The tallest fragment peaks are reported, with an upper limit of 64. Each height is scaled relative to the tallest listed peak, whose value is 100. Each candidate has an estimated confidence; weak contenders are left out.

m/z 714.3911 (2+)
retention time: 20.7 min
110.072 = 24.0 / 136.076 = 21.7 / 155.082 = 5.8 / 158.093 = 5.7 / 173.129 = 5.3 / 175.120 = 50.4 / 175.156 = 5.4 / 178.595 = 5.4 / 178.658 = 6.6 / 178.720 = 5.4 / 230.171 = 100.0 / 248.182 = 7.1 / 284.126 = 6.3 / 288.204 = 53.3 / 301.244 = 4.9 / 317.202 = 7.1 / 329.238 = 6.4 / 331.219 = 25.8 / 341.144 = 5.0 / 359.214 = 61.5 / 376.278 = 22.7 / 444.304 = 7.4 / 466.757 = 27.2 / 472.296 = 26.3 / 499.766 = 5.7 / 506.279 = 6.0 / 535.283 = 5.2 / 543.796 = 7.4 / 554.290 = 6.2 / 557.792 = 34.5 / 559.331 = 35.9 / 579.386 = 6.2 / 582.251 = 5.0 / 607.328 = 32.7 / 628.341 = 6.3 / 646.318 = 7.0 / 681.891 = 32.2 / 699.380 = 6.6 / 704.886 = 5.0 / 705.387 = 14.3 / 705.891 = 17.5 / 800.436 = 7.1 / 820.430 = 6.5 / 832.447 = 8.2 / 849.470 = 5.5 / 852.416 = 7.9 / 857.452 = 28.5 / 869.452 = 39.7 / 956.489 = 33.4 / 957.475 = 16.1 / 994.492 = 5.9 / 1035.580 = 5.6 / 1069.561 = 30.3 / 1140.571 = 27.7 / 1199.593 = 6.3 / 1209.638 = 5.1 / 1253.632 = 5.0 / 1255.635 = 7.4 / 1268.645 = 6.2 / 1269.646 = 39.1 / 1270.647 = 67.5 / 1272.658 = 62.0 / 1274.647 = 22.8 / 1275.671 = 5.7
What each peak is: 175.120 -> y1 | 288.204 -> y2 | 628.341 -> y6 | 869.452 -> y9 | 956.489 -> y10 | 1069.561 -> y11 | 535.283 -> y11++ | 359.214 -> b1 | 472.296 -> b2 | 559.331 -> b3 | 800.436 -> b6 | 857.452 -> b7 | 1140.571 -> b10 | 158.093 -> y1-NH3 | 554.290 -> y5-NH3 | 852.416 -> y9-NH3 | 331.219 -> a1 | 444.304 -> a2 | 705.387 -> prec-H2O++ | 155.082 -> PG internal | 284.126 -> PGE internal | 341.144 -> GPGE internal | 230.171 -> intact tag | 705.891 -> prec-H2O++ 13C
What it could be:
* (tmt)-EISPGSGPGEIR	0.99
Formula: C58[13C]4H103N16[15N]O21
Bonds covered: 7 of 11
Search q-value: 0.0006
Protein: Band 4.1-like protein 2 (EPB41L2, O43491)
Measured neutral mass: 1426.768 Da

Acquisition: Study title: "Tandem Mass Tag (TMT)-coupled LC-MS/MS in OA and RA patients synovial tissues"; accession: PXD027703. The sample analysed here came from Homo sapiens. Sample conditions: run type: fraction series; material: synovial tissue; mixed groups: rheumatoid arthritis pools and osteoarthritis pools; extract: high pH reversed-phase peptide fraction. Digest: trypsin. Setup: Q Exactive, HCD.